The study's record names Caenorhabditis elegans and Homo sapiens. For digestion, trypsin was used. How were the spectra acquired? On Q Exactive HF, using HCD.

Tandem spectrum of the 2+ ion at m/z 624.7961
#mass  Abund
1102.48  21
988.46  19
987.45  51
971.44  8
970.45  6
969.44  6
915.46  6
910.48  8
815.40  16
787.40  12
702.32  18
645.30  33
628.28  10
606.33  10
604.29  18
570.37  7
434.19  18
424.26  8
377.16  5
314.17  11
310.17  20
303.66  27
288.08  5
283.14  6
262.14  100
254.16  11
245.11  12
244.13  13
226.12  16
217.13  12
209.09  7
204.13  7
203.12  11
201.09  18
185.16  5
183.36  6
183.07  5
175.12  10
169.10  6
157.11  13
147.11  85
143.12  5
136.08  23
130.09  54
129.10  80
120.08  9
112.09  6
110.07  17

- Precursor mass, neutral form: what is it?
  The neutral mass is 1247.578 Da, from (m/z − 1.00728) × 2.

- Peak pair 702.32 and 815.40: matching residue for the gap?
  For a gap of 113.08, the match is leucine or isoleucine (L/I), with residue mass 113.08.

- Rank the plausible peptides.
  RPFEDGLGDDK
Conf.: 99%

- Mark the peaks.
  Imm-R-NH3 (112.09); Imm-F (120.08); y1-H2O (129.10); y1-NH3 (130.09); y1 (147.11); y2-H2O (244.13); y2-NH3 (245.11); b2 (254.16); y2 (262.14); y3 (377.16); y4 (434.19); y6 (604.29); b5-NH3 (628.28); b5 (645.30); b6 (702.32); a7 (787.40); b7 (815.40); b9-H2O (969.44); b9 (987.45); b10 (1102.48)

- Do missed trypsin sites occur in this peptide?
  No, none.

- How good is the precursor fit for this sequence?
  The theoretical value, m/z 624.7964, yields a relative error of -0.5 ppm.